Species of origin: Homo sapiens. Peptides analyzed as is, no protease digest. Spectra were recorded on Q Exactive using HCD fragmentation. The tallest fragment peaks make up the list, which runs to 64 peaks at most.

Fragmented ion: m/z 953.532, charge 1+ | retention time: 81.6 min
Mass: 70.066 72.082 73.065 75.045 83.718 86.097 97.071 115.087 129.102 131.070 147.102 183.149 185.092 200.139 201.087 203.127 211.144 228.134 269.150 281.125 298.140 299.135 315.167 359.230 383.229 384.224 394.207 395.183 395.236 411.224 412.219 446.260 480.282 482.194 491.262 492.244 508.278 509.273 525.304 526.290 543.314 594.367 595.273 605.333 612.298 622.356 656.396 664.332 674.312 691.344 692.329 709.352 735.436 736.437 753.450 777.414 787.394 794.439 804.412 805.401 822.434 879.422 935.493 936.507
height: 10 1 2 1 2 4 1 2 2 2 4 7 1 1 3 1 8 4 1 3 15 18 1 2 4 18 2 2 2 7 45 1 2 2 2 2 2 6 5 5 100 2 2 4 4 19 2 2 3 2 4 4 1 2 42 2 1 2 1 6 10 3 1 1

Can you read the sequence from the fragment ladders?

The precursor is at m/z 953.532, its charge is 1+, and its neutral mass is 952.525 Da.

The y series goes from the C-terminus, and its starting value is water plus a proton (19.018):
y? 359.230: +340.212 = a gap that this step does not resolve
y? 446.260: +87.030 = S
y? 543.314: +97.054 = P
y? 656.396: +113.082 = L/I
y? 753.450: +97.054 = P
From the last y ion to the intact peptide (MH+): 200.08 = a gap, perhaps A + E

b series, N-terminal end first, starting from the mass of a proton (1.007):
b2 201.087: +200.080 = a gap, perhaps A + E, or C + P
b3 298.140: +97.053 = P
b4 411.224: +113.084 = L/I
b5 508.278: +97.054 = P
b7 709.352: +201.074 = a gap, perhaps N + S
b8 822.434: +113.082 = L/I
MH+ less water exceeds the last b ion by 113.09, corresponding to L/I

The complement of y 359.230 lies 114.04 from b 709.352: N

The steps fix [gap 200.080]PLPSNLL, where a mass stands for residues that they leave open. I and L are not distinguished.

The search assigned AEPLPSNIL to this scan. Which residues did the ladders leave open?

200.080 = AE (calculated 200.080)
Total: 952.523 Da calculated, 952.525 Da from the precursor.

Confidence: firm, 99%
Fragment matches:
70.066	imm. P
86.097	imm. L/I
183.149	int. PL-CO
185.092	int. PS
200.139	int. NI-CO
201.087	b2
211.144	int. PL
228.134	int. NI
281.125	int. PSN-H2O
298.140	b3
299.135	int. PSN
315.167	int. SNI
359.230	y3
383.229	a4
411.224	b4
412.219	int. LPSN
446.260	y4
480.282	a5
508.278	b5
509.273	int. PLPSN
525.304	y5-H2O
526.290	y5-NH3
543.314	y5
622.356	int. PLPSNI
656.396	y6
691.344	b7-H2O
692.329	b7-NH3
709.352	b7
735.436	y7-H2O
753.450	y7
794.439	a8
822.434	b8
936.507	prec-NH3